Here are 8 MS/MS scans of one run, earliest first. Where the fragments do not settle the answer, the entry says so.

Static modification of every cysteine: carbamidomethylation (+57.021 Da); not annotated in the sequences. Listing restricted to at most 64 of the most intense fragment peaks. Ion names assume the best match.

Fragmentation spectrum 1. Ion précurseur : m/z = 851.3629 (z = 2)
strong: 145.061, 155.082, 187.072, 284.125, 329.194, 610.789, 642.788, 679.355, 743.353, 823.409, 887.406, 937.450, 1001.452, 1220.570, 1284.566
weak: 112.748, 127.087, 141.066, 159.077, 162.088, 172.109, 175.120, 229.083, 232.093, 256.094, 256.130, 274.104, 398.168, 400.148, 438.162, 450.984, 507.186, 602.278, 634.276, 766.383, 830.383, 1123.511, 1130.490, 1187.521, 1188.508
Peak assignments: 175.120 (y1) | 329.194 (y3) | 743.353 (y7) | 830.383 (y8) | 887.406 (y9) | 1001.452 (y10) | 1130.490 (y11) | 1187.521 (y12) | 1284.566 (y13) | 642.788 (y13 2+) | 187.072 (b2) | 274.104 (b3) | 679.355 (y7-CH4SO) | 766.383 (y8-CH4SO) | 823.409 (y9-CH4SO) | 937.450 (y10-CH4SO) | 1123.511 (y12-CH4SO) | 1220.570 (y13-CH4SO) | 610.789 (y13-CH4SO 2+) | 634.276 (y13-NH3 2+) | 256.094 (b3-H2O) | 400.148 (b5-H2O) | 159.077 (a2) | 127.087 (PG-CO internal) | 145.061 (SG internal) | 155.082 (PG internal) | 232.093 (SGS internal) | 284.125 (PGE internal) | 398.168 (PGEN internal)
Possible peptides:
#1 GESGSPGENGSP[+15.9949]GPM[+15.9949]GPR (35%)
#2 GESGSPGENGSP[+15.9949]GP[+15.9949]MGPR (35%)
#3 other (30%)
Same sequence; the site is what is uncertain.

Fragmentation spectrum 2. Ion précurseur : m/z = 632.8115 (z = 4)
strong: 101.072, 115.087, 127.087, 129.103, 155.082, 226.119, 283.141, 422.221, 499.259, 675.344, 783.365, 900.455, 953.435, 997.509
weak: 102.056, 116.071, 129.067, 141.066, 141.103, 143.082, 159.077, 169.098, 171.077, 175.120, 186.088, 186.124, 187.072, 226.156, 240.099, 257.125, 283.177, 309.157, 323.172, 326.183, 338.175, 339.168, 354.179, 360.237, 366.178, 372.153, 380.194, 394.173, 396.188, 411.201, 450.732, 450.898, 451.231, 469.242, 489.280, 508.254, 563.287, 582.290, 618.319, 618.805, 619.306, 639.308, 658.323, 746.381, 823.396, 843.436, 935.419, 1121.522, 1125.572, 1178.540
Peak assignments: 175.120 (y1) | 360.237 (y3) | 489.280 (y4) | 618.319 (y5) | 675.344 (y6) | 338.175 (y6 2+) | 746.381 (y7) | 843.436 (y8) | 422.221 (y8 2+) | 900.455 (y9) | 450.732 (y9 2+) | 997.509 (y10) | 499.259 (y10 2+) | 1125.572 (y12) | 563.287 (y12 2+) | 450.898 (y14 3+) | 187.072 (b2) | 372.153 (b4) | 783.365 (b8) | 953.435 (b10) | 1121.522 (b12) | 1178.540 (b13) | 658.323 (y6-NH3) | 618.805 (y13-NH3 2+) | 935.419 (b10-H2O) | 159.077 (a2) | 127.087 (GP-CO internal) | 129.067 (AG internal) | 141.103 (PA-CO internal) | 143.082 (P[+15.9949]G-CO internal) | 155.082 (GP internal) | 169.098 (PA internal) | 171.077 (P[+15.9949]G internal) | 186.088 (QG internal) | 186.124 (KG internal) | 226.119 (PQ internal) | 226.156 (PK internal) | 257.125 (QGA internal) | 283.141 (QGP internal) | 283.177 (GPK internal) | 323.172 (PAGP internal) | 339.168 (P[+15.9949]GPA internal) | 354.179 (AGPQ internal) | 380.194 (PGPAG internal) | 396.188 (P[+15.9949]GPAG internal) | 451.231 (PAGPQ internal) | 508.254 (PAGPQG internal) | 582.290 (PKGEP[+15.9949]G internal) | 101.072 (imm(Q)) | 102.056 (imm(E)) | 619.306 (y13-NH3 2+ iso1)
Possible peptides:
#1 GEQGPKGEP[+15.9949]GPAGPQGAPGPAGEEGKR (75%)
#2 other (25%)

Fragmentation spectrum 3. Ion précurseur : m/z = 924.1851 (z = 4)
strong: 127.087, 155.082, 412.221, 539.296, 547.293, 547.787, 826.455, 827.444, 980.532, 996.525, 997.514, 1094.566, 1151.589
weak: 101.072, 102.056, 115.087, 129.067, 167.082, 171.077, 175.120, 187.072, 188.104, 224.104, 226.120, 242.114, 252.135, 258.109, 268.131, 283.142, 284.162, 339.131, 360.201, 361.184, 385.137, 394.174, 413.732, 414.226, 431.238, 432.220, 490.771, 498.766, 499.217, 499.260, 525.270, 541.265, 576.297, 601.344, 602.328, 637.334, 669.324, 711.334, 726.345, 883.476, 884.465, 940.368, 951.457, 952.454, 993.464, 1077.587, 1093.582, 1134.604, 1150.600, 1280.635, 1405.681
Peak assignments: 175.120 (y1) | 360.201 (y3) | 431.238 (y4) | 601.344 (y6) | 826.455 (y8) | 413.732 (y8 2+) | 883.476 (y9) | 996.525 (y10) | 498.766 (y10 2+) | 1093.582 (y11) | 547.293 (y11 2+) | 1150.600 (y12) | 129.067 (b2) | 258.109 (b3) | 541.265 (b6) | 669.324 (b7) | 726.345 (b8) | 951.457 (b11) | 101.072 (a2) | 224.104 (GPS-H2O internal) | 226.120 (GPA internal) | 242.114 (GPS internal) | 268.131 (GPP[+15.9949] internal) | 283.142 (QGP internal) | 284.162 (P[+15.9949]GL internal) | 385.137 (PGDD internal) | 412.221 (P[+15.9949]GLQ internal) | 499.217 (PSGAEG internal) | 525.270 (PP[+15.9949]GEK internal) | 102.056 (imm(E)) | 952.454 (b11 iso1)
Possible peptides:
#1 AGEP[+15.9949]GLQGPAGPP[+15.9949]GEKGEPGDDGPSGAEGPP[+15.9949]GPQGLAGQR (10%)
#2 AGEP[+15.9949]GLQGPAGPP[+15.9949]GEKGEP[+15.9949]GDDGPSGAEGPPGPQGLAGQR (10%)
#3 AGEP[+15.9949]GLQGPAGPPGEKGEP[+15.9949]GDDGPSGAEGPP[+15.9949]GPQGLAGQR (10%)
#4 other (70%)
Same sequence; the site is what is uncertain.

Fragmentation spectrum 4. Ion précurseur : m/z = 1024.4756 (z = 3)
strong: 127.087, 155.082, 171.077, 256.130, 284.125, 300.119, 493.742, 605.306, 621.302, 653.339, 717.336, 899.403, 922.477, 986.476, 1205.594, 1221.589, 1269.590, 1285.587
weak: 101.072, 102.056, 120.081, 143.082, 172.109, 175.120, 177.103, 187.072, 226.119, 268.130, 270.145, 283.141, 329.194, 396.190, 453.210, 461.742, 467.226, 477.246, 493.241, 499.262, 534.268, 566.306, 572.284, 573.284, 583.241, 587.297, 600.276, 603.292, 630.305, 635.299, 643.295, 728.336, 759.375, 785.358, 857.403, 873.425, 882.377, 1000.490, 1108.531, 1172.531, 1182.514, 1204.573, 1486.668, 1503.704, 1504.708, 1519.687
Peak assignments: 175.120 (y1) | 329.194 (y3) | 573.284 (y5) | 630.305 (y6) | 717.336 (y7) | 873.425 (y9) | 986.476 (y10) | 493.742 (y10 2+) | 1172.531 (y12) | 1269.590 (y13) | 635.299 (y13 2+) | 728.336 (y15 2+) | 155.082 (b2) | 477.246 (b6) | 534.268 (b7) | 605.306 (b8) | 1000.490 (b12) | 1204.573 (b14) | 1503.704 (b17) | 566.306 (y6-CH4SO) | 653.339 (y7-CH4SO) | 922.477 (y10-CH4SO) | 461.742 (y10-CH4SO 2+) | 1205.594 (y13-CH4SO) | 1504.708 (y16-CH4SO) | 587.297 (b8-H2O) | 1486.668 (b17-NH3) | 127.087 (a2) | 226.119 (GPA internal) | 268.130 (P[+15.9949]GP internal) | 270.145 (P[+15.9949]GV internal) | 283.141 (GPQ internal) | 284.125 (GEP internal) | 300.119 (P[+15.9949]GE internal) | 396.190 (P[+15.9949]GPQ internal) | 453.210 (P[+15.9949]GPQG internal) | 467.226 (PAGAP[+15.9949]G internal) | 583.241 (P[+15.9949]GEPGE internal) | 600.276 (P[+15.9949]GPQGF internal) | 101.072 (imm(Q)) | 102.056 (imm(E)) | 120.081 (imm(F))
Possible peptides:
#1 GPPGPAGAP[+15.9949]GPQGFQGNP[+15.9949]GEPGEP[+15.9949]GVSGPM[+15.9949]GPR (45%)
#2 GPPGPAGAPGP[+15.9949]QGFQGNP[+15.9949]GEPGEP[+15.9949]GVSGPM[+15.9949]GPR (10%)
#3 GPPGPAGAPGP[+15.9949]QGFQGNP[+15.9949]GEPGEP[+15.9949]GVSGP[+15.9949]MGPR (10%)
#4 GPP[+15.9949]GPAGAPGPQGFQGNP[+15.9949]GEPGEP[+15.9949]GVSGPM[+15.9949]GPR (5%)
#5 other (30%)
Same sequence; the site is what is uncertain.

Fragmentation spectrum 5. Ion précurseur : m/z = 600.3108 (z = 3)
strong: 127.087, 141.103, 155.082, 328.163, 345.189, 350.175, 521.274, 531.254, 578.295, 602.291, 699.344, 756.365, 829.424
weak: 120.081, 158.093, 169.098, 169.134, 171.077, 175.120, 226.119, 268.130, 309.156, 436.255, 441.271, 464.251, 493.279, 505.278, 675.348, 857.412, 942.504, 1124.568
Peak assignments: 175.120 (y1) | 345.189 (y3) | 531.254 (y5) | 602.291 (y6) | 699.344 (y7) | 350.175 (y7 2+) | 756.365 (y8) | 857.412 (y9) | 1124.568 (y12) | 155.082 (b2) | 268.130 (b3) | 521.274 (b6) | 578.295 (b7) | 675.348 (b8) | 829.424 (b10) | 942.504 (b11) | 158.093 (y1-NH3) | 328.163 (y3-NH3) | 127.087 (a2) | 493.279 (a6) | 141.103 (PA-CO internal) | 169.098 (PA internal) | 171.077 (P[+15.9949]G internal) | 226.119 (GPA internal) | 309.156 (GPPG internal) | 464.251 (PP[+15.9949]GPV internal) | 505.278 (PVGPPG internal)
Possible peptides:
#1 GPP[+15.9949]GPVGPPGLTGPAGEP[+15.9949]GR (55%)
#2 GPPGP[+15.9949]VGPPGLTGPAGEP[+15.9949]GR (10%)
#3 other (35%)
Same sequence; the site is what is uncertain.

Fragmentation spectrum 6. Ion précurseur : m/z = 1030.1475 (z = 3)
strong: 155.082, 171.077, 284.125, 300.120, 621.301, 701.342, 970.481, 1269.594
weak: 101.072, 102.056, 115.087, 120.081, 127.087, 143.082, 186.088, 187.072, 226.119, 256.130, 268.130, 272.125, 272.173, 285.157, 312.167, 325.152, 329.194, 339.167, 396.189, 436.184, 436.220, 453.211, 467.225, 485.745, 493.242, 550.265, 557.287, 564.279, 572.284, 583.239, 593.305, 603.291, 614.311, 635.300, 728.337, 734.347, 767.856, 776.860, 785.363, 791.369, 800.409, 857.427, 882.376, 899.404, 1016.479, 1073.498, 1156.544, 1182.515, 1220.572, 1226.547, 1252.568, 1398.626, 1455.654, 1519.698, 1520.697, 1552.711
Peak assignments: none made
Possible peptides: unknown

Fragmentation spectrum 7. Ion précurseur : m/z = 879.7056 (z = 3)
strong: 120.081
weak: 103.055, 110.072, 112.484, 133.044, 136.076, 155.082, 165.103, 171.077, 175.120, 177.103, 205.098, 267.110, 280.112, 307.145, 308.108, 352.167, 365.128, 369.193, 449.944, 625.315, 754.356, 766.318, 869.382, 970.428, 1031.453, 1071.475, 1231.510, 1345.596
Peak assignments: 175.120 (y1) | 625.315 (y5) | 754.356 (y6) | 869.382 (y7) | 970.428 (y8) | 1071.475 (y9) | 1231.510 (y10) | 205.098 (b2) | 352.167 (b3) | 177.103 (a2) | 267.110 (HE internal) | 280.112 (FC-CO internal) | 308.108 (FC internal) | 365.128 (GFC internal) | 110.072 (imm(H)) | 120.081 (imm(F)) | 133.044 (imm(C(cam))) | 136.076 (imm(Y))
Possible peptides:
#1 FGFCPM[+15.9949]AAHEEICTTN[+0.9840]EGVMYR (55%)
#2 FGFCP[+15.9949]MAAHEEICTTN[+0.9840]EGVMYR (35%)
Same sequence; the site is what is uncertain.

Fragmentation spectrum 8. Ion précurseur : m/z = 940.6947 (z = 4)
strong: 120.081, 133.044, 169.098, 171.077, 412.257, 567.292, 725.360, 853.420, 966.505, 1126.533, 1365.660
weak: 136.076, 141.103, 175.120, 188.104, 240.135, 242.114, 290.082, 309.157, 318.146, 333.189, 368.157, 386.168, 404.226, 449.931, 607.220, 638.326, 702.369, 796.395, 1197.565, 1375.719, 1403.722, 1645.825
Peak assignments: 175.120 (y1) | 333.189 (y3) | 404.226 (y4) | 567.292 (y5) | 638.326 (y6) | 725.360 (y7) | 796.395 (y8) | 853.420 (y9) | 966.505 (y10) | 1126.533 (y11) | 1197.565 (y12) | 386.168 (b5) | 368.157 (b5-H2O) | 141.103 (PA-CO internal) | 169.098 (PA internal) | 171.077 (P[+15.9949]G internal) | 240.135 (PAA internal) | 242.114 (P[+15.9949]GA internal) | 290.082 (CE internal) | 318.146 (P[+15.9949]GF internal) | 607.220 (P[+15.9949]GFCE internal) | 120.081 (imm(F)) | 133.044 (imm(C(cam))) | 136.076 (imm(Y))
Possible peptides:
#1 GSP[+15.9949]GAP[+15.9949]GEAGRP[+15.9949]GLP[+15.9949]GPVGLP[+15.9949]GFCEPAACLGASAYASAR (30%)
#2 other (70%)

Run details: Taxon: Homo sapiens. Sample details: material: articular cartilage; extract: deep zone. Digestion enzyme: trypsin. The instrument used was Q Exactive.